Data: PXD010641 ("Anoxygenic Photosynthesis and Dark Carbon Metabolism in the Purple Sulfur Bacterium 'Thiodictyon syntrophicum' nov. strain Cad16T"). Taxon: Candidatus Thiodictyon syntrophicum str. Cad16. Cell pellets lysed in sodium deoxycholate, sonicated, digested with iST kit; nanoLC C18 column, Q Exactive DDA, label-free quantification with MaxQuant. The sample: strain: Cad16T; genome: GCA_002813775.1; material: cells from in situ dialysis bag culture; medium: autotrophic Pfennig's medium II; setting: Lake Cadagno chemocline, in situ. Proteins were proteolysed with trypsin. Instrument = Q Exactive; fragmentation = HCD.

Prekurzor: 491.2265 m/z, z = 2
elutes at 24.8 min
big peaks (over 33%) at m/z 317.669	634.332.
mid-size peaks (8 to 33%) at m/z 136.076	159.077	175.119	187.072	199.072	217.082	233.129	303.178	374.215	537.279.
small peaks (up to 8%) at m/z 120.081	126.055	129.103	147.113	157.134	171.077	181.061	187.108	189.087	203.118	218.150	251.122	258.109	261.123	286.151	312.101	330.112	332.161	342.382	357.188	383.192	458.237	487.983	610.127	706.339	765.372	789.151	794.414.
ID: ESMPYAGAR (confidence 99%)
Theoretical neutral mass: 980.4386 Da
Precursor mass error: -0.1 ppm
Backbone bonds with an ion: 6 of 8
Protein: Citrate synthase (THSYN_00365, A0A2K8U208)
Order not fixed by the main ion series: E1-S2, G7-A8
Matched peaks: 136.076 Y immonium, 175.119 y1, 189.087 a2, 199.072 b2-H2O, 217.082 b2, 233.129 int(PY-CO), 261.123 int(PY), 286.151 y3-NH3, 303.178 y3, 317.669 y6++, 330.112 b3-H2O, 332.161 int(PYA), 357.188 y4-NH3, 374.215 y4, 383.192 y7++, 537.279 y5, 634.332 y6, 765.372 y7